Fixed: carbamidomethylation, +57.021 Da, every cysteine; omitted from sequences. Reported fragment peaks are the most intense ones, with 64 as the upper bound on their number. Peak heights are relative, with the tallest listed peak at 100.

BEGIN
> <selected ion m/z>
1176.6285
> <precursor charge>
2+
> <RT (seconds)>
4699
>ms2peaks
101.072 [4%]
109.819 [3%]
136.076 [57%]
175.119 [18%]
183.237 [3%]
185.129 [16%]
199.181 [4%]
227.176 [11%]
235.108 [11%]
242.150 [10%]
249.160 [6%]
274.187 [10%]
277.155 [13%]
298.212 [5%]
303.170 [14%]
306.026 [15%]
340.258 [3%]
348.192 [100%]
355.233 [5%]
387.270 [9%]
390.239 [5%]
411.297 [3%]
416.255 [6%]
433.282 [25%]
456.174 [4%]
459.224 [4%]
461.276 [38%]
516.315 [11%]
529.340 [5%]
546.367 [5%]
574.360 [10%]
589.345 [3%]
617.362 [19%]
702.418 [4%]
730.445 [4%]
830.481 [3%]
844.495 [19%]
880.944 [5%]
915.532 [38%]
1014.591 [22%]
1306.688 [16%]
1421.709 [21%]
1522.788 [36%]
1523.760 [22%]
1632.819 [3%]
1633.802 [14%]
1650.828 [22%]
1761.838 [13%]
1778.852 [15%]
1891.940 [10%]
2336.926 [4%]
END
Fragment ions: 101.07 Q immonium, 136.08 Y immonium, 175.12 y1, 185.13 b2, 199.18 internal-LL-CO, 227.18 internal-LL, 235.11 internal-AY, 242.15 internal-LQ, 249.16 internal-YL-CO, 274.19 y2, 277.16 internal-YL, 348.19 b3, 355.23 internal-LLQ, 387.27 y3, 390.24 internal-YLL, 433.28 a4, 461.28 b4, 516.32 y4, 546.37 a5, 574.36 b5, 617.36 y5, 702.42 b6, 730.45 y6, 830.48 b7, 844.50 y7, 880.94 y15-H2O++, 915.53 y8, 1014.59 y9, 1306.69 y11, 1421.71 y12, 1522.79 y13, 1632.82 y14-H2O, 1633.80 y14-NH3, 1650.83 y14, 1761.84 y15-NH3
Possible peptides:
1. LAYLLQQTDEYVANLTELVR: confident
Modifications: none
Calculated monoisotopic mass: 2351.2373 Da
Precursor error: +2.2 ppm
Matched intensity: 84%
Backbone bonds with an ion: 17 of 19
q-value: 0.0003
Source protein: SWI/SNF-related matrix-associated actin-dependent regulator of chromatin subfamily A member 4 (SMARCA4, P51532)
Species: Homo sapiens
Measured neutral mass: 2351.242 Da
Residues whose order the peaks leave open: L1-A2, E10-Y11

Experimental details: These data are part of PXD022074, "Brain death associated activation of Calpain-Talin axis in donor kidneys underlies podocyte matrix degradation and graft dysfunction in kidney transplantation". The sample material stems from Homo sapiens. Digest: trypsin. Instrument of acquisition: Q Exactive HF.